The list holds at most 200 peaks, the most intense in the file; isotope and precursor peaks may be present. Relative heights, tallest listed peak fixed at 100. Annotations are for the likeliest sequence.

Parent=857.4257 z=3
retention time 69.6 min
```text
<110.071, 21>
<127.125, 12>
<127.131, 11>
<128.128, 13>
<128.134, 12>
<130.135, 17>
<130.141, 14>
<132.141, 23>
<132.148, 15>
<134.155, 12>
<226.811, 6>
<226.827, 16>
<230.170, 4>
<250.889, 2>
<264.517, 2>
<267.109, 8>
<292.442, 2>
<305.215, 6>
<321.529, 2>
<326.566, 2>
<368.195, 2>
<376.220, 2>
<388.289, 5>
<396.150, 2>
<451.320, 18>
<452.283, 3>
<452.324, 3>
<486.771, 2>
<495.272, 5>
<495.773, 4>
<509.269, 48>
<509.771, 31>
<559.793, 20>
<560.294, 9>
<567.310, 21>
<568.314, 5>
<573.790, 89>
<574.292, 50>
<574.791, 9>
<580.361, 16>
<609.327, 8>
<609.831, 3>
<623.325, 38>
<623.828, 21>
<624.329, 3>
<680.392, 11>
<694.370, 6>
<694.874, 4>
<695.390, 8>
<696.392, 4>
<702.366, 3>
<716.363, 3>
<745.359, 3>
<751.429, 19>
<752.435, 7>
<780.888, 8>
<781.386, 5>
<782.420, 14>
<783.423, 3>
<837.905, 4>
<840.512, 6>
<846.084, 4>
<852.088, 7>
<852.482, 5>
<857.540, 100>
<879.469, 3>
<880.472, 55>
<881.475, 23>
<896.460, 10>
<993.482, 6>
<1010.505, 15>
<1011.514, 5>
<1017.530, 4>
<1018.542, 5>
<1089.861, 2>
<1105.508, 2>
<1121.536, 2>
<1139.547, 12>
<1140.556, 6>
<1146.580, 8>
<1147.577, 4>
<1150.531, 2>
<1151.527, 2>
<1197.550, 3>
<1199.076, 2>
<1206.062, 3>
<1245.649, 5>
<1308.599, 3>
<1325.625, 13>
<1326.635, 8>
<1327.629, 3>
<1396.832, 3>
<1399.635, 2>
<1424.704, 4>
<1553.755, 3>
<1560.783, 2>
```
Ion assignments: 451.32 y1, 580.36 y2, 695.39 y3, 782.42 y4, 896.46 y5, 1010.51 y6, 1139.55 y7, 1325.63 y8, 1424.70 y9, 452.28 b1, 567.31 b2, 680.39 b3, 751.43 b4, 880.47 b5, 1017.53 b6, 509.27 b6++, 1146.58 b7, 573.79 b7++, 1245.65 b8, 623.33 b8++, 716.36 b9++, 780.89 b10++, 837.91 b11++, 993.48 y6-NH3, 1121.54 y7-H2O, 1308.60 y8-NH3, 852.48 a5, 267.11 internal EH, 396.15 internal EHE, 110.07 imm(H), 305.22 intact tag, 127.13 tag reporter, 127.13 tag reporter, 128.13 tag reporter, 128.13 tag reporter, 130.14 tag reporter, 130.14 tag reporter, 132.14 tag reporter, 132.15 tag reporter, 134.16 tag reporter, 452.32 y1 iso1, 509.77 b6++ iso1, 568.31 b2 iso1, 574.29 b7++ iso1, 574.79 b7++ iso2, 623.83 b8++ iso1, 624.33 b8++ iso2, 696.39 y3 iso1, 752.44 b4 iso1, 781.39 b10++ iso1, 783.42 y4 iso1, 881.48 b5 iso1, 1011.51 y6 iso1, 1018.54 b6 iso1, 1140.56 y7 iso1, 1147.58 b7 iso1, 1326.64 y8 iso1, 1327.63 y8 iso2
Best hit: (tmtpro)-FDIAEHEVWENNSDEK(tmtpro)
Match probability: 0.99
Chemical formula: C101[13C]14H170N24[15N]4O38 | Monoisotopic mass: 2569.2582 Da | Precursor mass error: -1.1 ppm | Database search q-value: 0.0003 | From protein: Uncharacterized protein (Bd2423, Q6MKH0) | Residues: 163-178 | Species: Bdellovibrio bacteriovorus | Precursor neutral mass: 2569.255 Da

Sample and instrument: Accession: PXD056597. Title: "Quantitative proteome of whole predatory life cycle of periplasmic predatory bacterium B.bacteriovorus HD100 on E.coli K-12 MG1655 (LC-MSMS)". The sample was sourced from Bdellovibrio bacteriovorus HD100. Sample details: strain: HD100 and K-12 MG1655; material: cell pellet; genotype: wild type; medium: Ca/HEPES buffer. The peptides result from digestion with trypsin. Instrument: Orbitrap Fusion Lumos.